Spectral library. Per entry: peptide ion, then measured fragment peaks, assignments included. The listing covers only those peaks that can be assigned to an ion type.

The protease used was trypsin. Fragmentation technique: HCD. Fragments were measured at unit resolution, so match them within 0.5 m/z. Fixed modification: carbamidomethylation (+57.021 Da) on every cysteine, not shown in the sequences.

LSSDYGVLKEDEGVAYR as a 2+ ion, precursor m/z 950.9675
173.06	9	a2
175.09	14	y1
201.06	9	b2
320.05	11	y2-H2O
538.13	10	a5
565.14	14	y5
566.16	8	b5
590.13	8	y10²⁺
605.16	10	b6-H2O
623.11	8	b6
694.27	44	y6
695.21	14	y6 iso1
749.80	10	y13²⁺
809.26	21	y7
850.80	11	y15²⁺
938.41	75	y8
939.29	19	y8 iso1
1066.46	67	y9
1067.47	18	y9 iso1
1179.50	100	y10
1180.55	26	y10 iso1
1278.65	26	y11
1335.64	44	y12
1613.61	8	y14
Probability: 99%